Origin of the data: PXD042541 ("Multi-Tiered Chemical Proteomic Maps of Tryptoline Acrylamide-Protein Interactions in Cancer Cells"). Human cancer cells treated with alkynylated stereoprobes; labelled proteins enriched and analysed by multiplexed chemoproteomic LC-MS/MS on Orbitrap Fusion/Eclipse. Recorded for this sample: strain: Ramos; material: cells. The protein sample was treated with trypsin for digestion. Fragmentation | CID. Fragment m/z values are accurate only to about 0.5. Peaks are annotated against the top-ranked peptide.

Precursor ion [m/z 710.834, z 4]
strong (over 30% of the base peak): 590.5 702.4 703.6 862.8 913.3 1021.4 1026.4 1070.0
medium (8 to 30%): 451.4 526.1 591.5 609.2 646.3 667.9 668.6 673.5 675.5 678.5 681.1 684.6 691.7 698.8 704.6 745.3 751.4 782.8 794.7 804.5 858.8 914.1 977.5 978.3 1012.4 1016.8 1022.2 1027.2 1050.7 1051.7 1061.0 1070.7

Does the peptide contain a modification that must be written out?
Yes, the peptide is modified: a TMTpro tag on the N-terminus and carbamidomethylation on C9.

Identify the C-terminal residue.
Arginine [R].

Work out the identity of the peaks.
526.1 = y8^2+ | 590.5 = b3 | 591.5 = b3 iso1 | 609.2 = y14^3+ | 667.9 = y10^2+ | 675.5 = y5 | 703.6 = b4 | 704.6 = b4 iso1 | 751.4 = y18^3+ | 782.8 = y12^2+ or b5-H2O | 804.5 = y6-H2O | 862.8 = y13^2+ | 913.3 = y14^2+ | 977.5 = y15^2+ | 1016.8 = b7 | 1021.4 = y16^2+ | 1050.7 = y8 | 1051.7 = y8 iso1

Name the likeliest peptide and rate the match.
(+304.21)-VGELPSETC(+57.02)NDFHPMFFTHDR (confidence 99%)